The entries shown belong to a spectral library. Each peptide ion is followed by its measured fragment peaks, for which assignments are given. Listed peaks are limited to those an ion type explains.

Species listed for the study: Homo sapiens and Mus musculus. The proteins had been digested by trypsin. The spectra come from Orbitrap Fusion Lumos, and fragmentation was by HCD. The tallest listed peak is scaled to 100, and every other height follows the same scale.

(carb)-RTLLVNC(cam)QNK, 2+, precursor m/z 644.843
[147.113, 15] "y1"
[200.114, 10] "b1"
[244.129, 7] "y2-NH3"
[261.156, 25] "y2"
[275.081, 5] "internal NC(cam)"
[289.097, 4] "internal C(cam)Q"
[371.204, 4] "y3-H2O"
[372.188, 7] "y3-NH3"
[389.215, 4] "y3"
[397.219, 5] "b3-NH3"
[403.140, 5] "internal NC(cam)Q"
[414.246, 10] "b3"
[499.335, 6] "a4"
[510.304, 6] "b4-NH3"
[527.330, 32] "b4"
[532.218, 4] "y4-NH3"
[549.245, 10] "y4"
[598.404, 11] "a5"
[609.372, 8] "b5-NH3"
[626.398, 51] "b5"
[635.839, 11] "prec-H2O^2"
[636.330, 100] "prec-NH3^2"
[663.288, 23] "y5"
[723.415, 6] "b6-NH3"
[740.441, 32] "b6"
[762.357, 13] "y6"
[872.477, 9] "a7"
[875.439, 8] "y7"
[883.446, 3] "b7-NH3"
[900.471, 21] "b7"
[988.523, 3] "y8"
[1000.533, 13] "a8"
[1011.503, 9] "b8-NH3"
[1028.529, 28] "b8"
[1089.571, 9] "y9"
[1114.577, 5] "a9"
[1125.545, 6] "b9-NH3"
[1142.572, 19] "b9"
Reliability: 0.90